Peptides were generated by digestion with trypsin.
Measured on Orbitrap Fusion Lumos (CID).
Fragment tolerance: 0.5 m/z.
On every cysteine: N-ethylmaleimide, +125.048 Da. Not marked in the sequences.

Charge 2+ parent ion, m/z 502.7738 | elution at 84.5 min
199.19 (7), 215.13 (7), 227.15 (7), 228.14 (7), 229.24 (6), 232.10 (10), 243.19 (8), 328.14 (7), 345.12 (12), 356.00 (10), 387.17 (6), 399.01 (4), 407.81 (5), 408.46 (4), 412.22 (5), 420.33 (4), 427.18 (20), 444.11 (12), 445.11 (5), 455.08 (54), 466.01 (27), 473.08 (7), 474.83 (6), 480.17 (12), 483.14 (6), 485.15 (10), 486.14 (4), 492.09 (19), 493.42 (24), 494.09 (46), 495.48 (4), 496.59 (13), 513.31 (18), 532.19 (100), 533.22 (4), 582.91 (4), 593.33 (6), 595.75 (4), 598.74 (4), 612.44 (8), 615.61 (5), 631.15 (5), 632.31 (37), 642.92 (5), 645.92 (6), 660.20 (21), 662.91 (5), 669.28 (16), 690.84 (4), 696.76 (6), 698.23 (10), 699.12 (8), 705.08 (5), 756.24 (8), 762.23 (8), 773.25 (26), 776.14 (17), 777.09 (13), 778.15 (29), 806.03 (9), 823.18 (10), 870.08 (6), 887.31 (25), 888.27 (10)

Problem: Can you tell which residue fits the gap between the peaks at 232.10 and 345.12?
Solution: For a gap of 113.02, the match is leucine or isoleucine (L/I), with residue mass 113.08.

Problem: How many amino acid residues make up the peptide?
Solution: 9 residues in total.

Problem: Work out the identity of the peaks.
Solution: 232.10 is y2 +NV, 345.12 is y3 +L, 492.09 is y4 +F, 199.19 is b2 +VV, 399.01 is b4 +EA, 513.31 is b5 +N, 660.20 is b6 +F, 773.25 is b7 +L, 887.31 is b8 +N, 756.24 is b7-NH3, 494.09 is precursor-H2O++, 888.27 is b8 isotope

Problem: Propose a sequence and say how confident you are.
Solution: VVEANFLNV (confidence 99%)

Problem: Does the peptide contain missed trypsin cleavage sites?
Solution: Zero missed sites.

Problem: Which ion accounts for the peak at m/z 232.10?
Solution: m/z 232.10 is identified as y2, representing the last 2 residues (NV), charge 1+.

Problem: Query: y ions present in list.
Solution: y2, y3 and y4.